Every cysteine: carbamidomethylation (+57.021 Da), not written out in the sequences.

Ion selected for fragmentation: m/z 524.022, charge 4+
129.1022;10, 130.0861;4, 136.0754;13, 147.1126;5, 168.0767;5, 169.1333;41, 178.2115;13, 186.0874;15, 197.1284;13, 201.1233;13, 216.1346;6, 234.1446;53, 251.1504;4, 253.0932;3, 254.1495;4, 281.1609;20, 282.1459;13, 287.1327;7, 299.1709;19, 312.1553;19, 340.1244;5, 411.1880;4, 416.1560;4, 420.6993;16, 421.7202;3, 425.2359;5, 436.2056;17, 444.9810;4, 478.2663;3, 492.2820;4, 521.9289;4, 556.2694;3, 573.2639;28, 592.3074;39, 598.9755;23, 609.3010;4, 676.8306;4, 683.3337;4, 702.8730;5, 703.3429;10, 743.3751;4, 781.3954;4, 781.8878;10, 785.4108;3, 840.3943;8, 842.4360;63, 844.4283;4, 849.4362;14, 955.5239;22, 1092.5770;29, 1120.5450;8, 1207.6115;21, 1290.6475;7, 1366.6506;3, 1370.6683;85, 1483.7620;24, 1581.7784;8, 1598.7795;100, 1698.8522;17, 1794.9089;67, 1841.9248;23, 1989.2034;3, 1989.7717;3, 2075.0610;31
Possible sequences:
* QGLPVDIYDHLGLVHSDSK [99%]
Modifications: none | Intensity explained: 83% | Backbone bonds with an ion: 15 of 18 | From protein: Bifunctional lysine-specific demethylase and histidyl-hydroxylase (LOC113505739, A0A7E5WU31) | Residues: 394-412 | Taxon: Trichoplusia ni | Precursor neutral mass: 2092.059 Da | Residues the ladder does not order: Q1-G2, L13-V14, S16-D17
Fragment annotation: 129.1022 -> y1-H2O, 130.0861 -> y1-NH3, 136.0754 -> immonium Y, 147.1126 -> y1, 168.0767 -> b2-H2O, 169.1333 -> internal PV-CO, 186.0874 -> b2, 197.1284 -> internal PV, 216.1346 -> y2-H2O, 234.1446 -> y2, 251.1504 -> internal HL, 253.0932 -> internal DH, 281.1609 -> b3-H2O, 282.1459 -> b3-NH3, 287.1327 -> y5 2+, 299.1709 -> b3, 312.1553 -> internal PVD, 340.1244 -> internal HSD, 416.1560 -> internal YDH, 421.7202 -> y8 2+, 425.2359 -> internal LPVD, 436.2056 -> y4, 478.2663 -> y9 2+, 573.2639 -> y5, 592.3074 -> b6-H2O, 598.9755 -> y16 3+, 676.8306 -> y12-H2O 2+, 702.8730 -> b13-NH3 2+, 785.4108 -> y7, 842.4360 -> y8, 849.4362 -> y15 2+, 955.5239 -> y9, 1092.5770 -> y10, 1120.5450 -> b10-H2O, 1207.6115 -> y11, 1290.6475 -> b12-H2O, 1370.6683 -> y12, 1483.7620 -> y13, 1581.7784 -> y14-NH3, 1598.7795 -> y14, 1794.9089 -> y16, 1841.9248 -> b17-H2O

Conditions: The study covers Spodoptera frugiperda and Trichoplusia ni. Conditions of this sample: strain: High Five; material: cells; extract: tryptic peptides, high pH reversed-phase prefractionated; method: MaxQuant Andromeda peak list, HCD FTMS. The enzyme used for digestion was trypsin. Fragment peaks have been charge-reduced to 1+ wherever their charge could be determined.